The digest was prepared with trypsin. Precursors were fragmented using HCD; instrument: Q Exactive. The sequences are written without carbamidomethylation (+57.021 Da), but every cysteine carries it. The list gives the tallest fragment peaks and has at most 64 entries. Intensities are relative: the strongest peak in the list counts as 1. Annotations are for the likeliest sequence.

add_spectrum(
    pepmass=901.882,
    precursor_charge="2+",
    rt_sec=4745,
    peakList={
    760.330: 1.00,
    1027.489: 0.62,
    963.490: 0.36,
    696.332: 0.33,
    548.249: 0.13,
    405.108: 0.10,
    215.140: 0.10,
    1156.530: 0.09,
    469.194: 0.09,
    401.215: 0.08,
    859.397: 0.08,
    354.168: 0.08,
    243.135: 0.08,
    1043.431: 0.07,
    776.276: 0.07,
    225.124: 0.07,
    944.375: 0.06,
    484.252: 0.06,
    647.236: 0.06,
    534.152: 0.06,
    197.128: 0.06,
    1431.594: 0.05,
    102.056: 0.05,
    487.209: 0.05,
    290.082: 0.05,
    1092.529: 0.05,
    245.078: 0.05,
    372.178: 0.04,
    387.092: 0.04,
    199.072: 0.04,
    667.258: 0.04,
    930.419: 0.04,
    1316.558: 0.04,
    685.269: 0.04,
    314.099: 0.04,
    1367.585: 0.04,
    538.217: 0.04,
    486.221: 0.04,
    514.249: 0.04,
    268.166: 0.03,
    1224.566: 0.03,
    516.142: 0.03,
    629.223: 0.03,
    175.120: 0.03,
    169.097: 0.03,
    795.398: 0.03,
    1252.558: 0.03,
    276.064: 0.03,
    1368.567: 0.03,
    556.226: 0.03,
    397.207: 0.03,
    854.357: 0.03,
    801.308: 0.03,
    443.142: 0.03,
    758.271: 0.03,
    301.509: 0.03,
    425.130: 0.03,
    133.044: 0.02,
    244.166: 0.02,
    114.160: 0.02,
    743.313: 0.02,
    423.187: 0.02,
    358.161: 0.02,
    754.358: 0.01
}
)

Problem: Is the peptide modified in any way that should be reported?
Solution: Yes, it is modified: oxidation on M12.

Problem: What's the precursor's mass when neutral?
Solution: 1801.749 Da = 2 × (m/z − 1.00728).

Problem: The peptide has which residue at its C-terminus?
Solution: Arginine [R].

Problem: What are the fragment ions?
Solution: 760.33 (y(6)) | 1027.49 (y(9)) | 963.49 (y(9)-CH4SO) | 696.33 (y(6)-CH4SO) | 548.25 (y(4)) | 405.11 (internal EDC) | 215.14 (a(2)) | 1156.53 (y(10)) | 469.19 (b(4)-H2O) | 401.22 (y(3)) | 859.40 (y(7)) | 354.17 (b(3)-H2O) | 243.14 (b(2)) | 1043.43 (b(9)) | 776.28 (b(6)) | 225.12 (b(2)-H2O) | 944.38 (b(8)) | 484.25 (y(4)-CH4SO) | 647.24 (b(5)) | 534.15 (internal EDCE) | 197.13 (internal VP) | 1431.59 (y(12)) | 102.06 (a(1)) | 487.21 (b(4)) | 290.08 (internal CE) | 1092.53 (y(10)-CH4SO) | 245.08 (internal ED) | 372.18 (b(3)) | 1316.56 (y(11)) | 1367.59 (y(12)-CH4SO) | 514.25 (y(9)(2+)) | 268.17 (internal PAV) | 629.22 (b(5)-H2O) | 175.12 (y(1)) | 169.10 (internal PA) | 795.40 (y(7)-CH4SO) | 1252.56 (y(11)-CH4SO) | 276.06 (internal DC) | 397.21 (internal EPAV) | 758.27 (b(6)-H2O) | 133.04 (Imm-C(cam)) | 743.31 (y(6)-NH3) | 358.16 (internal LED)

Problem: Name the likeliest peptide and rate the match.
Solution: ELEDCEPAVPDM(ox)PER, 99%

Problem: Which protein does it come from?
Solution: Spermatosis associated serine rich 2 (SPATS2, A0A8V0ZTB3, Gallus gallus), residues 159 to 173.

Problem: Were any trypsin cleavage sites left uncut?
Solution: No.

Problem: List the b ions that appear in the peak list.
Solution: b2, b3, b4, b5, b6, b8 and b9.